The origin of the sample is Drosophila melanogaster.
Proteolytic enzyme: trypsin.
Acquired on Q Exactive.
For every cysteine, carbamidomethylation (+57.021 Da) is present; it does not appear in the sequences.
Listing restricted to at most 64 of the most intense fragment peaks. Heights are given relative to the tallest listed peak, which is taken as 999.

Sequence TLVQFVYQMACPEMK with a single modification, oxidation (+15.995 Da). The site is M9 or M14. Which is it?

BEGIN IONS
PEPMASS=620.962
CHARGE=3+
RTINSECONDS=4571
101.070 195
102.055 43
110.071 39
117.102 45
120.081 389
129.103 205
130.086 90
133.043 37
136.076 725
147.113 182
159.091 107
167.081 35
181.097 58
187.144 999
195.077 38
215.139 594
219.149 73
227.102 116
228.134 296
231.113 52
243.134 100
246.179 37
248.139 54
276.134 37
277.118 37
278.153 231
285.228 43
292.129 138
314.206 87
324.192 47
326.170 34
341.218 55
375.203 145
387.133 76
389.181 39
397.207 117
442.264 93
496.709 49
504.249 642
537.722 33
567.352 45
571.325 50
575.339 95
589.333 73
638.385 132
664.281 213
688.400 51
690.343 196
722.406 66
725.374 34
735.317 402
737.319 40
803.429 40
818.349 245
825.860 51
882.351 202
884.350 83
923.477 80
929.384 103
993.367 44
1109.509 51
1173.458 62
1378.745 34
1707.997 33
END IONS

Judged by y(2)+ at 278.153, y(4)+ at 504.249 and y(6)+ at 735.317, the fit is to M9 and not to M14. M9 bears the modification, and the peptide is TLVQFVYQM[Oxidation]ACPEMK.

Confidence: 0.99
Peaks accounted for:
imm Q: 101.07
imm E: 102.06
imm F: 120.08
y(1)-H2O+: 129.10
y(1)-NH3+: 130.09
imm C(cam): 133.04
imm Y: 136.08
y(1)+: 147.11
a(2)+: 187.14
b(2)+: 215.14
internal PE: 227.10
internal VQ: 228.13
internal QF-CO: 248.14
internal QF: 276.13
y(2)+: 278.15
internal YQ: 292.13
b(3)+: 314.21
internal LVQ: 341.22
internal VQF: 375.20
internal CPE: 387.13
y(3)-H2O+: 389.18
b(4)+: 442.26
y(8)-H2O++: 496.71
y(4)+: 504.25
b(5)-H2O+: 571.33
b(5)+: 589.33
y(5)+: 664.28
b(6)+: 688.40
y(6)+: 735.32
y(7)-CH4SO+: 818.35
y(7)+: 882.35
y(9)+: 1173.46